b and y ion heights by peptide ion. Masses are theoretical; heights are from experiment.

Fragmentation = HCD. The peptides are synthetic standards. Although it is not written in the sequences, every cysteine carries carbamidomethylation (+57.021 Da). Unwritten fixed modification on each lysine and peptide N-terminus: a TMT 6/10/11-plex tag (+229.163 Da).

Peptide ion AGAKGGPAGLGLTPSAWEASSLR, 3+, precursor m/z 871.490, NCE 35
#1 175.119,150 y1
#2 288.203,20 y2
#3 301.207,100 b1
#4 358.229,20 b2
#5 375.235,30 y3
#6 393.766,50 b4++
#7 422.276,30 b5++
#8 429.266,40 b3
#9 450.787,210 b6++
#10 462.267,40 y4
#11 499.313,30 b7++
#12 533.304,210 y5
#13 534.832,260 b8++
#14 552.278,90 y10++
#15 563.343,520 b9++
#16 602.801,20 y11++
#17 619.885,400 b10++
#18 648.395,850 b11++
#19 662.347,120 y6
#20 704.937,630 b12++
#21 755.461,580 b13++
#22 786.524,40 b4
#23 843.545,30 b5
#24 847.504,70 b15++
#25 848.426,120 y7
#26 883.022,80 b16++
#27 900.567,60 b6
#28 919.463,120 y8
#29 976.062,20 b17++
#30 1006.495,160 y9
#31 1040.583,60 b18++
#32 1068.657,30 b8
#33 1076.102,20 b19++
#34 1092.602,40 y20++
#35 1103.548,1000 y10
#36 1119.618,10 b20++
#37 1125.678,50 b9
#38 1156.632,90 y22++
#39 1204.596,280 y11
#40 1219.676,80 b22++
#41 1238.762,50 b10
#42 1295.784,60 b11
#43 1317.680,100 y12
#44 1374.701,300 y13
#45 1408.868,50 b12
#46 1487.785,50 y14
#47 1509.915,50 b13
#48 1544.807,90 y15
#49 1615.844,20 y16
#50 1712.897,30 y17
#51 1769.918,20 y18
#52 1826.940,40 y19

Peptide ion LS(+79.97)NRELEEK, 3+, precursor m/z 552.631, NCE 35
#1 343.254,100 b1
#2 376.276,410 y1
#3 390.702,170 b4++
#4 455.223,130 b5++
#5 505.318,640 y2
#6 510.253,40 b2
#7 511.765,50 b6++
#8 516.798,140 y6++
#9 573.819,1000 y7++
#10 576.287,50 b7++
#11 634.361,500 y3
#12 640.808,30 b8++
#13 747.445,350 y4
#14 876.488,250 y5

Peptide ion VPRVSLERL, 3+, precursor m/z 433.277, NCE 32
#1 132.102,120 y1
#2 265.668,20 y4++
#3 288.203,280 y2
#4 291.700,810 b3++
#5 309.184,40 y5++
#6 329.239,1000 b1
#7 341.234,50 b4++
#8 358.719,20 y6++
#9 384.750,160 b5++
#10 417.246,370 y3
#11 426.291,30 b2
#12 441.292,310 b6++
#13 485.296,320 y8++
#14 505.813,710 b7++
#15 530.330,210 y4
#16 617.362,460 y5
#17 716.430,200 y6